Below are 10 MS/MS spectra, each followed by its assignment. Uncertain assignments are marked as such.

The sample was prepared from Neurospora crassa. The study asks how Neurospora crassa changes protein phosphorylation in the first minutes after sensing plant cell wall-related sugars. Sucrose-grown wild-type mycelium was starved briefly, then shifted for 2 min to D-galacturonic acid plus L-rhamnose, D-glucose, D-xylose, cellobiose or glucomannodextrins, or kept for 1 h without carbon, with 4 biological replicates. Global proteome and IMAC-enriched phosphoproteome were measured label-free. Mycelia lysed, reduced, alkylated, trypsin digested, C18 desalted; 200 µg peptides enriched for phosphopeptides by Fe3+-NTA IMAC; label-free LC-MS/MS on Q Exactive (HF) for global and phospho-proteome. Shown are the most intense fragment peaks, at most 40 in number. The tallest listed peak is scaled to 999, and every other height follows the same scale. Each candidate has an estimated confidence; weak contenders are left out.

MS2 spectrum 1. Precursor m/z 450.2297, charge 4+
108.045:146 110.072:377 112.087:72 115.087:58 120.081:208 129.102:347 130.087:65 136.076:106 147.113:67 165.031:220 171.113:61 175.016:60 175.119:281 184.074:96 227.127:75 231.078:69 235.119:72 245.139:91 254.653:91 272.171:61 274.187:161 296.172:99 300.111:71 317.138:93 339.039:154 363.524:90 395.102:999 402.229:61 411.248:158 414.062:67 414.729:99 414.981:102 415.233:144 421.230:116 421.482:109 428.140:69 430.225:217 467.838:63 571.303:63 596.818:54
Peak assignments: no ion series assigned
Suggested sequence: not identified

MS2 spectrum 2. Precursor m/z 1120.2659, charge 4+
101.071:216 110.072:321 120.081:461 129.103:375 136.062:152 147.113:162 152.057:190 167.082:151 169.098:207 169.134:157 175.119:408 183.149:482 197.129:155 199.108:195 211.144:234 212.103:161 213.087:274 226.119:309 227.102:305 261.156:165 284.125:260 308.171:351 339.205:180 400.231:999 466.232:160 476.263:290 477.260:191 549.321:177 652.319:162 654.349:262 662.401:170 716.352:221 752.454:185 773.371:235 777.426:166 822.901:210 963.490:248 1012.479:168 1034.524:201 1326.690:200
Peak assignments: no ion series assigned
Suggested sequence: unassigned

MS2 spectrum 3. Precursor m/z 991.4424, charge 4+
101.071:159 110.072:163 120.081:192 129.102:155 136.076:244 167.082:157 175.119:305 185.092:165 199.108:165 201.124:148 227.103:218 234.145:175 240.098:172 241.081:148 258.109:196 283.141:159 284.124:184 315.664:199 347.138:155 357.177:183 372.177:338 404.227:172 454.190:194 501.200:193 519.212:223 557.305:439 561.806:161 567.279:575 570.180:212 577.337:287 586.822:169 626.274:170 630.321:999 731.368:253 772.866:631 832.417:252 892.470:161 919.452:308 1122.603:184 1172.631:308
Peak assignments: no ion series assigned
Suggested sequence: unassigned

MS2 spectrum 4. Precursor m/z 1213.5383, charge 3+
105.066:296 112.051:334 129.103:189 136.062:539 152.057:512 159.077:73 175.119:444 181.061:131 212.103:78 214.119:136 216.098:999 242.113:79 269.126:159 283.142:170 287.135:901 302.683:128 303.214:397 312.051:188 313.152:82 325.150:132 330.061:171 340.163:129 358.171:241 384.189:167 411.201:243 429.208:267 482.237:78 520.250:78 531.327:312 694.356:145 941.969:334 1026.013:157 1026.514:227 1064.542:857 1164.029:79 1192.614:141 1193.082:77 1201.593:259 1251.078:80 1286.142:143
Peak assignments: no ion series assigned
Suggested sequence: none found

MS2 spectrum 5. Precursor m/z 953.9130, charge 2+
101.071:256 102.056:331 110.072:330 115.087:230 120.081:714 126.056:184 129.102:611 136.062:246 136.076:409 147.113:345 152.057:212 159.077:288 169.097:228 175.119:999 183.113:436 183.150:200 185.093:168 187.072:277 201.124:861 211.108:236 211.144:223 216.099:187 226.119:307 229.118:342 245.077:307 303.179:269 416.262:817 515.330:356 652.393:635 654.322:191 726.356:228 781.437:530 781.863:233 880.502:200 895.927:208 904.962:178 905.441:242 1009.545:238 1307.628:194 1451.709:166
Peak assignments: {"y1": 175.119, "y2": 303.179, "y3": 416.262, "y4": 515.330, "y5": 652.393, "y6": 781.437, "y7": 880.502, "y8": 1009.545, "b2": 229.118, "y12-H3PO4": 1307.628, "y12-H3PO4^2": 654.322, "b2-H2O": 211.108, "a1": 102.056, "a2": 201.124, "int EG-CO": 159.077, "int EG": 187.072, "int DE": 245.077, "imm(Q)": 101.071, "imm(H)": 110.072}
Suggested sequence: EVEGSGS[Phospho]GDEVEHVLQR - good
Modified residues: phosphorylation on S7
Molecular formula: C74H120N23O34P
Bond coverage: 9 of 16

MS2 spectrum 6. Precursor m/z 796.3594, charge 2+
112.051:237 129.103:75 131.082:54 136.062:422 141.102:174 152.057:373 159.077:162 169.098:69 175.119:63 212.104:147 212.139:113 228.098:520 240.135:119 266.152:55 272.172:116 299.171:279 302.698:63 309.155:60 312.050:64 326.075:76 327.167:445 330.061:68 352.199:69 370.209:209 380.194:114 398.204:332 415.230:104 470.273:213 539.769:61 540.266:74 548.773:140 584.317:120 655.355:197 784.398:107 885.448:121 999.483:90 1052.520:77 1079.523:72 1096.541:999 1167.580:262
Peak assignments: {"y1": 175.119, "y2": 272.172, "y4": 470.273, "y5": 584.317, "y6": 655.355, "y7": 784.398, "y8": 885.448, "y9": 999.483, "y10": 1096.541, "y10^2": 548.773, "y11": 1167.580, "b2": 159.077, "b3": 326.075, "y10-NH3": 1079.523, "y10-H2O^2": 539.769, "y10-NH3^2": 540.266, "b3-H3PO4": 228.098, "b4-H3PO4": 327.167, "b5-H3PO4": 398.204, "a2": 131.082, "int AP-CO": 141.102, "int AP": 169.098, "int PN": 212.104}
Suggested sequence: SAS[Phospho]VAPNTEANPTPR - good
Modified residues: phosphorylation on S3
Molecular formula: C62H103N20O27P
Bond coverage: 12 of 14

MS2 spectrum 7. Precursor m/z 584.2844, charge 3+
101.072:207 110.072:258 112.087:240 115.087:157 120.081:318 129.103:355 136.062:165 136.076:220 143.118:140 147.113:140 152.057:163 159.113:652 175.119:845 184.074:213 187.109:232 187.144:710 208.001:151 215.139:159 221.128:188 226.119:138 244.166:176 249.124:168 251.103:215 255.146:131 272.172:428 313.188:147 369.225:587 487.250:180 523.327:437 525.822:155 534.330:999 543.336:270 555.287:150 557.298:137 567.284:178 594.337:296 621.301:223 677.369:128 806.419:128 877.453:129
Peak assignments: {"y1": 175.119, "y2": 272.172, "y3": 369.225, "y5": 594.337, "b2": 215.139, "y2-NH3": 255.146, "y6-H3PO4": 677.369, "y7-H3PO4": 806.419, "y8-H3PO4": 877.453, "y11-NH3^2": 621.301, "a2": 187.144, "imm(Q)": 101.072, "imm(R-NH3)": 112.087, "imm(Y)": 136.076}
Suggested sequence: TLDYLGLAET[Phospho]PQPPR - firm
Modified residues: phosphorylation on T10
Molecular formula: C75H120N19O27P
Bond coverage: 5 of 14

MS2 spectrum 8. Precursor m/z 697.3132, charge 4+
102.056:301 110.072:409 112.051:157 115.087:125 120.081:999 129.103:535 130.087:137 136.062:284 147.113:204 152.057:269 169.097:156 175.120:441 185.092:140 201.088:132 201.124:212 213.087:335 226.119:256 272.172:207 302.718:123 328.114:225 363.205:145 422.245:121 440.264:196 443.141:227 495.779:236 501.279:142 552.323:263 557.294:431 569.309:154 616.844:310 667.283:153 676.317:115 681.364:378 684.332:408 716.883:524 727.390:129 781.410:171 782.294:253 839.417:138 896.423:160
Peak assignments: no ion series assigned
Suggested sequence: unassigned

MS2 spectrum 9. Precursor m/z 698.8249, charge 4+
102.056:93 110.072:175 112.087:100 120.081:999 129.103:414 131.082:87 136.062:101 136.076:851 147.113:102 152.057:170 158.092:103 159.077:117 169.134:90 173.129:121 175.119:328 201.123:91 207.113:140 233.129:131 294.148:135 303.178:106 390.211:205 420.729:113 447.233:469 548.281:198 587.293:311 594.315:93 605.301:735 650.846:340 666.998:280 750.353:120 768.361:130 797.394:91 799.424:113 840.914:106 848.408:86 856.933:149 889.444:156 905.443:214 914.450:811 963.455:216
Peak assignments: {"y1": 175.119, "y3": 303.178, "y4": 390.211, "y5": 447.233, "y6": 548.281, "y7": 605.301, "y8": 768.361, "b10^2": 594.315, "b14^2": 848.408, "y1-NH3": 158.092, "y7-H2O": 587.293, "y7-H2O^2": 294.148, "y8-H2O": 750.353, "b14-H3PO4^2": 799.424, "b15-H3PO4^2": 856.933, "b16-H3PO4^2": 914.450, "a2": 207.113, "int GT-CO": 131.082, "int GT": 159.077, "imm(E)": 102.056, "imm(R-NH3)": 112.087, "imm(F)": 120.081, "imm(Y)": 136.076}
Suggested sequence: FSTELERPARLS[Phospho]LDDDPYGTGSAGR with an M+2 precursor - fair or FS[Phospho]TELERPARLSLDDDPYGTGSAGR with an M+2 precursor - speculative

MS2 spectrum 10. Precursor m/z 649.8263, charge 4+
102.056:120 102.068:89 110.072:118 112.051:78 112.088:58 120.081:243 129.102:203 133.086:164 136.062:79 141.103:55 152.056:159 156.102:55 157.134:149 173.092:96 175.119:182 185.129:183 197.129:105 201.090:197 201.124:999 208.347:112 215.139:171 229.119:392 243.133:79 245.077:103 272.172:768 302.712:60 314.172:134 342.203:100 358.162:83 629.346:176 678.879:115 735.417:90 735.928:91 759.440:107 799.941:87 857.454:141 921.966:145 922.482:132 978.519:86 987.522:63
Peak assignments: no ion series assigned
Suggested sequence: no confident match